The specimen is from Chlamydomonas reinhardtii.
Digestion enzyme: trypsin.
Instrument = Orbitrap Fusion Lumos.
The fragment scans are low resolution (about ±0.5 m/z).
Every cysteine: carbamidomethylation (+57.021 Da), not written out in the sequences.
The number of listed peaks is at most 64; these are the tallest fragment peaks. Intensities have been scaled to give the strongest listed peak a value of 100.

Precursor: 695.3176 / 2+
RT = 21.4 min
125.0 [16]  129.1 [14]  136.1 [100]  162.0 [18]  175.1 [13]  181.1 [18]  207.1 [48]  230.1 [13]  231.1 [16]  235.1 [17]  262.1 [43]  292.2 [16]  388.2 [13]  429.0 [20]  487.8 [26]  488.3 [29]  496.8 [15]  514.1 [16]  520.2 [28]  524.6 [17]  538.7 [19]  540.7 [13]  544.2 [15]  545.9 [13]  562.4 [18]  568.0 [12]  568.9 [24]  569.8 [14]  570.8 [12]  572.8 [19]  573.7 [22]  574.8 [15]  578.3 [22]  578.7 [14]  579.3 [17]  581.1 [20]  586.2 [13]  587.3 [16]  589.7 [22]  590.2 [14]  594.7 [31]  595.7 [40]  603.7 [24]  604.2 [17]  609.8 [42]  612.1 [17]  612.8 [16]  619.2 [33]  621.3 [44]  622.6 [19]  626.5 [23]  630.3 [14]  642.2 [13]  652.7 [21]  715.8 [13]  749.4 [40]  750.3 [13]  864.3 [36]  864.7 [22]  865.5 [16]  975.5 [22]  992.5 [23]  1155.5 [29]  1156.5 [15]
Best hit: AYYQDKTEESR
How sure: firm, 99%
Theoretical neutral mass: 1388.6208 Da
Precursor error: -0.1 ppm
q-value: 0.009
From protein: Uncharacterized protein (CHLRE_16g682725v5, A8JBB4)
Observed mass: 1388.621 Da
Stretches of unproven order: A1-Y2
What each peak is: 136.1 (Y immonium) | 175.1 (y1) | 207.1 (a2) | 235.1 (b2) | 262.1 (y2) | 496.8 (y8(2+)) | 520.2 (y4) | 578.3 (y9(2+)) | 621.3 (y5) | 749.4 (y6) | 750.3 (y6 iso1) | 864.3 (y7) | 975.5 (y8-NH3) | 992.5 (y8) | 1155.5 (y9) | 1156.5 (y9 iso1)